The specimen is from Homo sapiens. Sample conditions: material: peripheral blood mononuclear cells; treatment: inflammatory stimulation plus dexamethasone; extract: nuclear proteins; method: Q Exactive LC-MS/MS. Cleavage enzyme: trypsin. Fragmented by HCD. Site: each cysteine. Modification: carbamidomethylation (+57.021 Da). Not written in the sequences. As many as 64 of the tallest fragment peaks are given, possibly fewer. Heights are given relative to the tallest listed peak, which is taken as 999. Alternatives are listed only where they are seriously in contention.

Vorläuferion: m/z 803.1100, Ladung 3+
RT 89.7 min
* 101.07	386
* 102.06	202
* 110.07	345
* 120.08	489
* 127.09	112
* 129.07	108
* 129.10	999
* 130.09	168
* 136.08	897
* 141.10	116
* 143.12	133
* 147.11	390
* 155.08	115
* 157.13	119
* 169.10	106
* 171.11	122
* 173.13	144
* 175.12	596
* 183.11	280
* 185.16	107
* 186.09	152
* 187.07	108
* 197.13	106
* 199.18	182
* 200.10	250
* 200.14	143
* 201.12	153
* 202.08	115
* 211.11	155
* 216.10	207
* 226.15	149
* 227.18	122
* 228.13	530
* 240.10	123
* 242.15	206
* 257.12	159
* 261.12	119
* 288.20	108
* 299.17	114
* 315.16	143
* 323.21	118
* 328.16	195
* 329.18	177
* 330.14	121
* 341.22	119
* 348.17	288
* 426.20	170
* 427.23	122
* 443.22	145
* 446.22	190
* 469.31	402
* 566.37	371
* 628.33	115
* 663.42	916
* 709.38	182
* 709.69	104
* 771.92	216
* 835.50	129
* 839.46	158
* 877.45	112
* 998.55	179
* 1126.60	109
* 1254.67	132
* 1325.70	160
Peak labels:
- imm(Q), 101.07
- y1-H2O, 129.10
- y1-NH3, 130.09
- imm(Y), 136.08
- y1, 147.11
- a2, 200.14
- b2-NH3, 211.11
- b2, 228.13
- VAQ internal, 299.17
- b3, 315.16
- PPK internal, 323.21
- AQQ internal, 328.16
- SQL internal, 329.18
- NSQ internal, 330.14
- QLV internal, 341.22
- b4-NH3, 426.20
- VAQQ internal, 427.23
- b4, 443.22
- y4, 469.31
- y5, 566.37
- y6, 663.42
- b7-NH3, 709.38
- y8, 835.50
- y9, 998.55
- y11, 1254.67
- y12, 1325.70
Peptide call: INSQLVAQQVAQQYATPPPPKK via the M+1 peak (confidence 0.90)
Bonds covered: 11 of 21 | Source protein: RING1 and YY1-binding protein (RYBP, Q8N488) | Measured neutral mass: 2406.308 Da (M+1 peak) | Residues whose order the peaks leave open: I1-N2, L5-V10, A15-T16, P19-K21